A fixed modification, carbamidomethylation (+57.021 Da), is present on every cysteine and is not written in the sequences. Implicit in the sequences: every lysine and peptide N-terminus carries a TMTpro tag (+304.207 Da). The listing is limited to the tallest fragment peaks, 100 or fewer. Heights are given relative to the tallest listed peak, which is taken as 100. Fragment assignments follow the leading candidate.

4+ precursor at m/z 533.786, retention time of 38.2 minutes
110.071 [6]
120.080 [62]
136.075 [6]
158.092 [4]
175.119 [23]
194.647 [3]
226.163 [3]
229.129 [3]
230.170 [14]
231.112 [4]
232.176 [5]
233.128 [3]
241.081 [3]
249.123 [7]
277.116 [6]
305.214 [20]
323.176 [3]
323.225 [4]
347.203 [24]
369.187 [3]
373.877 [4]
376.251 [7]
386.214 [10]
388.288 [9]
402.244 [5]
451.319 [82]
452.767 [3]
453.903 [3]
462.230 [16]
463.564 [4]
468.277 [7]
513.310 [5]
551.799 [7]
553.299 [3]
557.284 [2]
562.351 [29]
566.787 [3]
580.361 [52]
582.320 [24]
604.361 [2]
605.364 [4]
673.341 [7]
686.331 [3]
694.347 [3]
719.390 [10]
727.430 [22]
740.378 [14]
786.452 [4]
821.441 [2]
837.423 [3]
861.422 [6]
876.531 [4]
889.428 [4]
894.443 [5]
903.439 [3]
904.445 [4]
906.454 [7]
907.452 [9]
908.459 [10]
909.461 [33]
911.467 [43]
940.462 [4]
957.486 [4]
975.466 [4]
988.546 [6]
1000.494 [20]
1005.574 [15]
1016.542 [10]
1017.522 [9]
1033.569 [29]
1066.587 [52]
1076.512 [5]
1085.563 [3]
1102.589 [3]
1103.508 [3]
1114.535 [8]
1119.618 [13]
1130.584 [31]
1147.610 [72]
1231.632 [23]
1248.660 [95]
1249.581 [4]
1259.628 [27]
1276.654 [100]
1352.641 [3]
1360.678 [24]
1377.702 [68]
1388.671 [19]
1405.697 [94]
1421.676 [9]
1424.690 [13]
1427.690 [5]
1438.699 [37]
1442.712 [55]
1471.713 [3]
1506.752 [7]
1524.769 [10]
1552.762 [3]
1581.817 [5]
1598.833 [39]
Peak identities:
451.319,y1
226.163,y1(2+)
580.361,y2
727.430,y3
402.244,b4(2+)
452.767,b5(2+)
1033.569,b6
1147.610,b7
1276.654,b8
1405.697,b9
1552.762,b10
562.351,y2-H2O
786.452,b4-NH3
1016.542,b6-NH3
1130.584,b7-NH3
1259.628,b8-NH3
1388.671,b9-NH3
694.347,b9-H2O(2+)
1005.574,a6
1119.618,a7
1248.660,a8
1377.702,a9
1524.769,a10
249.123,internal EF-CO
277.116,internal EF
120.080,F immonium
305.214,tag ion
Match: RRGETENEEFEK (confidence 99%)
PTMs: only the fixed ones; Elemental formula: C78[13C]14H148N22[15N]4O31; Monoisotopic mass: 2131.1155 Da; Share of listed intensity explained: 55%; Source protein: Caldesmon 1 (Cald1, E9QA15); Residues: 518-529; Taxon: Mus musculus; Order not fixed by the main ion series: R1-E4
Looks chimeric with: ALDDTAR [z=2] - y1 175.119, y3 347.203, y4 462.230, b3 604.361, b4 719.390

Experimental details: The sample material stems from Mus musculus. Sample details: material: chondrocytes; extract: total protein (unenriched); fraction: 04. Protease used: trypsin. Data were collected on Orbitrap Fusion Lumos.